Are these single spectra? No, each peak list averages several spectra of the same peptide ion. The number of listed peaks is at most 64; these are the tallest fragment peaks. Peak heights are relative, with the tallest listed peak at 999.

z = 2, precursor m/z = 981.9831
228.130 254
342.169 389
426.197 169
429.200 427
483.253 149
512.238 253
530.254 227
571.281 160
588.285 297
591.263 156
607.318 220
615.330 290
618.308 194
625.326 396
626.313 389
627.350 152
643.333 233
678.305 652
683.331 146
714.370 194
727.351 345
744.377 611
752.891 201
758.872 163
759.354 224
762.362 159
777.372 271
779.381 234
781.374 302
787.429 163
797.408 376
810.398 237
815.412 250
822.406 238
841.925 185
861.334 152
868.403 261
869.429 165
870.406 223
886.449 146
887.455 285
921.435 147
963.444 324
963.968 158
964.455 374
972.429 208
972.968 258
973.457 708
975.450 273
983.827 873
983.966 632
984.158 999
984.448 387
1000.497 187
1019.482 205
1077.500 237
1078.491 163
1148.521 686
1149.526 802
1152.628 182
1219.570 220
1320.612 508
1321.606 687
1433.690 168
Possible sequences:
1. NINSTLTAANWVDEGMVK (confident, 99%)
Chemical formula: C84H135N23O29S
Residues the ladder does not order: N1-I2, D13-K18
Peak identities:
228.130 254 b2
342.169 389 b3
426.197 169 n/a
429.200 427 b4
483.253 149 n/a
512.238 253 b5-18
530.254 227 b5
571.281 160 n/a
588.285 297 n/a
591.263 156 n/a
607.318 220 n/a
615.330 290 a6
618.308 194 n/a
625.326 396 b6-18
626.313 389 b6-17
627.350 152 n/a
643.333 233 b6
678.305 652 y6
683.331 146 n/a
714.370 194 n/a
727.351 345 b7-17
744.377 611 b7
752.891 201 n/a
758.872 163 y14-18^2+
759.354 224 y7-18
762.362 159 n/a
777.372 271 y7
779.381 234 n/a
781.374 302 n/a
787.429 163 a8
797.408 376 b8-18
810.398 237 n/a
815.412 250 b8
822.406 238 n/a
841.925 185 n/a
861.334 152 n/a
868.403 261 y16^2+
869.429 165 b9-17
870.406 223 n/a
886.449 146 b9
887.455 285 n/a
921.435 147 n/a
963.444 324 y8
963.968 158 n/a
964.455 374 y8 M+1
972.429 208 n/a
972.968 258 precursor-18^2+
973.457 708 precursor-17^2+
975.450 273 n/a
983.827 873 n/a
983.966 632 n/a
984.158 999 n/a
984.448 387 n/a
1000.497 187 b10
1019.482 205 n/a
1077.500 237 y9
1078.491 163 y9 M+1
1148.521 686 y10
1149.526 802 y10 M+1
1152.628 182 n/a
1219.570 220 y11
1320.612 508 y12
1321.606 687 y12 M+1
1433.690 168 y13

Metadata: The sample under study is from Zea mays. Spectra were acquired by CID fragmentation.